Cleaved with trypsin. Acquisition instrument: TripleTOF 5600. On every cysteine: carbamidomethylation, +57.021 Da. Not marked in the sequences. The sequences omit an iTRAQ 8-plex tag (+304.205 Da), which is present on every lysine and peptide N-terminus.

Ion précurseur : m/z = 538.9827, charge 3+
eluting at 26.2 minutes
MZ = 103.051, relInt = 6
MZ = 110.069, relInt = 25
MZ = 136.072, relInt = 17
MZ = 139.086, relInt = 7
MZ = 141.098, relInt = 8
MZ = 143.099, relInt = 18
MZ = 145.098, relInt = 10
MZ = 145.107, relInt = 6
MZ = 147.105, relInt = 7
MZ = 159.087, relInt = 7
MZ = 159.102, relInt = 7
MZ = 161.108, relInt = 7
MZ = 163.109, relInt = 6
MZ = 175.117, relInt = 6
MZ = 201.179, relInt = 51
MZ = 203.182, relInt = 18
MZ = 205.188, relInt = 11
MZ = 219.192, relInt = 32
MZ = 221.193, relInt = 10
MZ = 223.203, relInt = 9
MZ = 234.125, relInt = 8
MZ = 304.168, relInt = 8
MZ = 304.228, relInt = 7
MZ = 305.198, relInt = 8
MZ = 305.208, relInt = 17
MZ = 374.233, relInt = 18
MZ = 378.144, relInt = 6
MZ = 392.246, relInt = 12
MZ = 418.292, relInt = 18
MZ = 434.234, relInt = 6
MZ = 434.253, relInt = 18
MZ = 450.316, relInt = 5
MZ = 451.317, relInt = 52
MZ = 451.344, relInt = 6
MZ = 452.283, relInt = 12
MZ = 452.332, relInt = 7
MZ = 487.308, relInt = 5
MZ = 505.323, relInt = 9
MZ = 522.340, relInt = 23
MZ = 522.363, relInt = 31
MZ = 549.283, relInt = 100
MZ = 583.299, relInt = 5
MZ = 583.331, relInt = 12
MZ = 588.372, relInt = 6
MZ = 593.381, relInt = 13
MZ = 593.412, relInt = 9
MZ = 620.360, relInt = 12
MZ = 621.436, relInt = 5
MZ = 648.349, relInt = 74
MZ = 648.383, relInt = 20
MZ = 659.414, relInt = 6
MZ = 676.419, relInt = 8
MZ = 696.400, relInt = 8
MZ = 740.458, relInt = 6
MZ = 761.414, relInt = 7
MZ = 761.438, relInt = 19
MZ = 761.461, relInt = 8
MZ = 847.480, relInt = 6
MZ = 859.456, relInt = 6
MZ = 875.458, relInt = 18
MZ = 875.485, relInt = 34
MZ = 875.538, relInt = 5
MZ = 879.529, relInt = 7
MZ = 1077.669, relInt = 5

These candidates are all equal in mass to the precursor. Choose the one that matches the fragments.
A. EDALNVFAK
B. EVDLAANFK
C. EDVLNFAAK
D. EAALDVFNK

Candidate C: EDVLNFAAK. How many b and y ions does each candidate match? 4 for A, 4 for B, 9 for C and 2 for D.

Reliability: confident, 99%
Peak labels: 549.283 (b2); 648.349 (b3); 451.317 (y1); 875.485 (b5); 522.363 (y2); 761.438 (b4); 434.253 (b1); 593.381 (y3); 620.360 (a3); 505.323 (y2-NH3); 740.458 (y4); 847.480 (a5)